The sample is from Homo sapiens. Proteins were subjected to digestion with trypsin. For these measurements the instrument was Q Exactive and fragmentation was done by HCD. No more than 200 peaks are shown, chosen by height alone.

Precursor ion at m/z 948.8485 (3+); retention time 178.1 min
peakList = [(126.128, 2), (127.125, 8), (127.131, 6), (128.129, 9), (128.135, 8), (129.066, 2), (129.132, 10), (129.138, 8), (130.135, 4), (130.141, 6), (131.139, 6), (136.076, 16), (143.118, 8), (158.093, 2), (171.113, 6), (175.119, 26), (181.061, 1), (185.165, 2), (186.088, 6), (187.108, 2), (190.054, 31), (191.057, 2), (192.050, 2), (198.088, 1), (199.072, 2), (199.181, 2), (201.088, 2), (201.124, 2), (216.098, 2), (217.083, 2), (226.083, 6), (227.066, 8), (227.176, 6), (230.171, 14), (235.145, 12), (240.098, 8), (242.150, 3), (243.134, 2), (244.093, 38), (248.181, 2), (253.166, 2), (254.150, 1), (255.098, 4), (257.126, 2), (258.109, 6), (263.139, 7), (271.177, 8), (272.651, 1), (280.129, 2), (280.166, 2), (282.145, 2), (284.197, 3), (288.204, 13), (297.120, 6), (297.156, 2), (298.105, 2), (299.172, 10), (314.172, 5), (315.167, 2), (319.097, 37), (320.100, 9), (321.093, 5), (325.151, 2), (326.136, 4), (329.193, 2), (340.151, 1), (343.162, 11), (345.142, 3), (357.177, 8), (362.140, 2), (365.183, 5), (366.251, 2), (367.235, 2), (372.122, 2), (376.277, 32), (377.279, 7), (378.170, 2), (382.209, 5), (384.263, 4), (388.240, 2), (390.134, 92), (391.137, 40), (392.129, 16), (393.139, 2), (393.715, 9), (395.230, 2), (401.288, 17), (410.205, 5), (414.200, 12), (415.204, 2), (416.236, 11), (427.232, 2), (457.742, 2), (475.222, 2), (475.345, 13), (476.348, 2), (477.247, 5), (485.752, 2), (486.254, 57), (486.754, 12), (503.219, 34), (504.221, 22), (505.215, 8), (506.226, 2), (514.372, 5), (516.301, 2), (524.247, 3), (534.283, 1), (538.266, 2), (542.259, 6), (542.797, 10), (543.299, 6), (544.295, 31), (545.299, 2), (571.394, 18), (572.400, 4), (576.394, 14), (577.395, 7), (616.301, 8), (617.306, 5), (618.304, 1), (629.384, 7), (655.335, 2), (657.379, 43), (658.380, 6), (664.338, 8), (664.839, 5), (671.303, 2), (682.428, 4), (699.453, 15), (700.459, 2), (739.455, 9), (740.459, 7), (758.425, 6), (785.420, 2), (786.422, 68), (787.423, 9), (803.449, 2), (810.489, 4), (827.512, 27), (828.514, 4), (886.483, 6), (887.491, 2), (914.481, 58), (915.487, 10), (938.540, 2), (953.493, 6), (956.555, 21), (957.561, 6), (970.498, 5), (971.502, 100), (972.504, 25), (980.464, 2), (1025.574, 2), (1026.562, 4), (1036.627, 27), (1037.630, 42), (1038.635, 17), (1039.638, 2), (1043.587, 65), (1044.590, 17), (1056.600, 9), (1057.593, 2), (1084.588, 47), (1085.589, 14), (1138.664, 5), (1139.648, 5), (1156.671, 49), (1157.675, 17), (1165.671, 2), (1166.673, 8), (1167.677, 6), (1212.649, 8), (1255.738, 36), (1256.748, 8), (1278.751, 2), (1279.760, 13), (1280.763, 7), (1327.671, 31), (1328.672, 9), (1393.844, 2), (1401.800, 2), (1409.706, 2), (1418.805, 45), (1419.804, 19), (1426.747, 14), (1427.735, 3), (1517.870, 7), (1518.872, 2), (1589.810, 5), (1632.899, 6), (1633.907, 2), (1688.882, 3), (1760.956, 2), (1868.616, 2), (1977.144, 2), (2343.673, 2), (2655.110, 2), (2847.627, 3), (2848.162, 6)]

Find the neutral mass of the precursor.
Applying (m/z − 1.00728) × 3 yields 2843.524 Da.

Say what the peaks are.
175.119 is y(1) +R, 288.204 is y(2) +L, 401.288 is y(3) +L, 514.372 is y(4) +L, 571.394 is y(5) +G, 699.453 is y(6) +Q, 827.512 is y(7) +Q, 956.555 is y(8) +E, 1043.587 is y(9) +S, 1156.671 is y(10) +L, 1255.738 is y(11) +V, 1418.805 is y(12) +Y, 1517.870 is y(13) +V, 1632.899 is y(14) +D, 1760.956 is y(15) +Q, 416.236 is b(2) +[TMT6plex]-GE, 544.295 is b(3) +Q, 657.379 is b(4) +L, 786.422 is b(5) +E, 914.481 is b(6) +Q, 971.502 is b(7) +G, 1084.588 is b(8) +I, 1212.649 is b(9) +Q, 1327.671 is b(10) +D, 1426.747 is b(11) +V, 1589.810 is b(12) +Y, 1688.882 is b(13) +V, 158.093 is y(1)-NH3, 271.177 is y(2)-NH3, 384.263 is y(3)-NH3, 682.428 is y(6)-NH3, 810.489 is y(7)-NH3, 938.540 is y(8)-H2O, 1025.574 is y(9)-H2O, 1026.562 is y(9)-NH3, 1138.664 is y(10)-H2O, 1139.648 is y(10)-NH3, 953.493 is b(7)-H2O, 1409.706 is b(11)-NH3, 388.240 is a(2), 516.301 is a(3), 629.384 is a(4), 758.425 is a(5), 886.483 is a(6), 143.118 is internal GI-CO, 171.113 is internal GI, 186.088 is internal QG, 199.072 is internal SE-H2O, 199.181 is internal LL-CO, 201.124 is internal LS, 216.098 is internal QD-CO, 217.083 is internal SE, 227.176 is internal LL, 235.145 is internal VY-CO, 240.098 is internal EQ-H2O, 242.150 is internal QL, 243.134 is internal LE, 244.093 is internal QD, 257.126 is internal QQ, 258.109 is internal EQ, 263.139 is internal VY, 284.197 is internal GLL, 299.172 is internal QGI, 343.162 is internal QDV, 345.142 is internal SEQ, 357.177 is internal IQD, 378.170 is internal DVY, 414.200 is internal GIQD, 427.232 is internal QGIQ, 506.226 is internal QDVY, 136.076 is immonium Y, 230.171 is intact tag, 126.128 is reporter, 127.125 is reporter, 127.131 is reporter, 128.129 is reporter, 128.135 is reporter, 129.132 is reporter, 129.138 is reporter, 130.135 is reporter, 130.141 is reporter, 131.139 is reporter, 415.204 is internal GIQD isotope, 545.299 is b(3) isotope, 572.400 is y(5) isotope, 658.380 is b(4) isotope, 700.459 is y(6) isotope, 787.423 is b(5) isotope, 828.514 is y(7) isotope, 887.491 is a(6) isotope, 915.487 is b(6) isotope, 957.561 is y(8) isotope, 972.504 is b(7) isotope, 1044.590 is y(9) isotope, 1085.589 is b(8) isotope, 1157.675 is y(10) isotope, 1256.748 is y(11) isotope, 1328.672 is b(10) isotope, 1419.804 is y(12) isotope, 1518.872 is y(13) isotope, 1633.907 is y(14) isotope

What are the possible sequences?
[TMT6plex]-GEQLEQGIQDVYVLSEQQGLLLR, probability 0.99

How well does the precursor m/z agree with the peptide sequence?
The calculated m/z equals 948.8483; accordingly, the error equals +0.2 ppm.